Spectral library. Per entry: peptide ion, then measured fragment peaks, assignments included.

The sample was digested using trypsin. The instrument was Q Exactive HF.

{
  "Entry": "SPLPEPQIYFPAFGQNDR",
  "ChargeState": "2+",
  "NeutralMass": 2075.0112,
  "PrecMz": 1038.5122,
  "masses": [136.076,226.119,904.422,457.244,339.204,485.241,1552.755,372.156,185.093,249.161,1214.549,243.135,147.077,503.249,157.097,344.162,614.285,227.103,277.156,406.197,199.107,1051.501,261.124,120.081,1553.732,632.294,260.161,298.177,1327.668,175.120,280.165,452.216,390.208,374.207,1778.824,1779.862,138.056,198.125,779.368,650.321,211.144,751.370,458.241,233.128,204.088,159.091,209.093,807.365,277.121,563.360,183.151,526.269,199.429,143.507,128.801],
  "heights": [100,62,55,47,39,38,38,34,31,30,30,30,30,28,28,25,24,23,23,22,22,22,21,21,20,17,17,17,17,17,16,14,14,13,13,13,12,12,12,12,12,11,10,10,10,9,9,9,9,9,9,8,8,7,7],
  "annotation": ["Imm-Y","","y8","","int. PQI","","y13","","b2","","y10","","","","a2","","","","","","","y9","","Imm-F","","","","b3","y11","y1","b3-H2O","int. PEPQ","","","y15","","","","","","","","","","","","","y7","","","","","","",""]
}
Certainty: firm, 99%